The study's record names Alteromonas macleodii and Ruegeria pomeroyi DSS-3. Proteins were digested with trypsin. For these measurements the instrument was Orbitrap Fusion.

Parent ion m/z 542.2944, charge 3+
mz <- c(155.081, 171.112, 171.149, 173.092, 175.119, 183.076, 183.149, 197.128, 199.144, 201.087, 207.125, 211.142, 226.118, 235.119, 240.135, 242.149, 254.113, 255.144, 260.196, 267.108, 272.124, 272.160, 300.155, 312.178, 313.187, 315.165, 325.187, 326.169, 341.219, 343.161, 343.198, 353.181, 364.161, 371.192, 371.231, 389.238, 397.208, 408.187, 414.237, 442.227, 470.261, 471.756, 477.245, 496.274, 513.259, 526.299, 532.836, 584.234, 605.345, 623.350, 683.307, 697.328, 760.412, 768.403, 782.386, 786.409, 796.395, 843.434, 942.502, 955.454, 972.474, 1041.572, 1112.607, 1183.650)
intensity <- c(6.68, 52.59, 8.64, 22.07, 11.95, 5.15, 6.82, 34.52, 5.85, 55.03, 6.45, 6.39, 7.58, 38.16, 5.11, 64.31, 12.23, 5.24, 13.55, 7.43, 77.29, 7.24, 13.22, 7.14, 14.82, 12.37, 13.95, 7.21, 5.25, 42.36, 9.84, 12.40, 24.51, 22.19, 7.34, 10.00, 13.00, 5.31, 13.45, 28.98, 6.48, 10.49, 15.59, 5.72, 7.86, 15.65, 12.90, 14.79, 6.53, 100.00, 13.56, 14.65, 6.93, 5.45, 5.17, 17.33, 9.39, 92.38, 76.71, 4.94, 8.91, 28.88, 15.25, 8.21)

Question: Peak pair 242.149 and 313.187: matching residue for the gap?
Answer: Gap 71.038: alanine (A), residue mass 71.037.

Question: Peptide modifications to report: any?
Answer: No, nothing to report.

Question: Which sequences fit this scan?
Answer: AAVAEAAVVGYPHEIK 0.99

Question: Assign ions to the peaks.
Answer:
623.350 y5
843.434 y7
272.124 int AEA
942.502 y8
242.149 b3
201.087 int AE
171.112 int AV
343.161 int AEAA
235.119 int PH
442.227 b5
1041.572 y9
364.161 int PHE
371.192 int AVAE
173.092 int AE-CO
786.409 y6
526.299 y4
477.245 int PHEI
1112.607 y10
313.187 b4
260.196 y2
414.237 a5
300.155 int VAE
254.113 int AEA-H2O
471.756 y8++
389.238 y3
171.149 int VV-CO
1183.650 y11
513.259 b6
267.108 int HE
371.231 y3-H2O
312.178 y5++
605.345 y5-H2O
207.125 int PH-CO
199.144 int VV
768.403 y6-H2O
341.219 int AAVV
183.076 int AE-H2O